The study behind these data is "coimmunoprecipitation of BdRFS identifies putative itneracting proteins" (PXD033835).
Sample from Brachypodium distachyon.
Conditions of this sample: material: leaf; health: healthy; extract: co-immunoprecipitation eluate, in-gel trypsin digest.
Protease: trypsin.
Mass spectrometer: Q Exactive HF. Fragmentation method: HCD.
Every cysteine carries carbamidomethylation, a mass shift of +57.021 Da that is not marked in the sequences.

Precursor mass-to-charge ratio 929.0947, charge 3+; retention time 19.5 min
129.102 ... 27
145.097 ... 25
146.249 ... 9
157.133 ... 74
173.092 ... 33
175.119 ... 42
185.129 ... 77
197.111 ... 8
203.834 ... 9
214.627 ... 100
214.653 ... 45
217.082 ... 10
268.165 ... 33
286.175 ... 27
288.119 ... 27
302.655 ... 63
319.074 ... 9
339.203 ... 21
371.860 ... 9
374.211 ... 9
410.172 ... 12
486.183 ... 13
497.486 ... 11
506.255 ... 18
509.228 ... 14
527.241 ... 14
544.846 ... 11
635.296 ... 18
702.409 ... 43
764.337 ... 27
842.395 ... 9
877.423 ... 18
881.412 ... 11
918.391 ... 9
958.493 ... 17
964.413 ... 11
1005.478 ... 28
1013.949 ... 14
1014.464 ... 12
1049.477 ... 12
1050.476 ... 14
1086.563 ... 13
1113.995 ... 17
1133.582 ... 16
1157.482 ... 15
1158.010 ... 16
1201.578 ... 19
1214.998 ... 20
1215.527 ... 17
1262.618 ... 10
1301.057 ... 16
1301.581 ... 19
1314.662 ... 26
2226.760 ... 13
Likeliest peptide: IATADSEAVEDEEYEKQIEETTER
Confidence in the match: high, 99%
Alternative assignments: none
Monoisotopic mass: 2784.2461 Da; Error: +5.8 ppm; Explained intensity: 48%; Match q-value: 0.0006; Protein: SKI-interacting protein SKIP SNW domain-containing protein (LOC100840735, I1IEZ7); Location: 135-158; Species: Brachypodium distachyon
Fragment matches: 145.10 = internal AT-CO; 157.13 = a2+; 173.09 = internal AT; 175.12 = y1+; 185.13 = b2+; 217.08 = internal SE; 268.17 = b3-H2O+; 286.18 = b3+; 288.12 = internal TAD; 339.20 = b4-H2O+; 506.26 = y4+; 635.30 = y5+; 764.34 = y6+; 842.40 = y13++; 877.42 = y7+; 964.41 = y15++; 1005.48 = y8+; 1013.95 = y16++; 1049.48 = y17++; 1114.00 = y18++; 1133.58 = y9+; 1262.62 = y10+; 1301.06 = y22++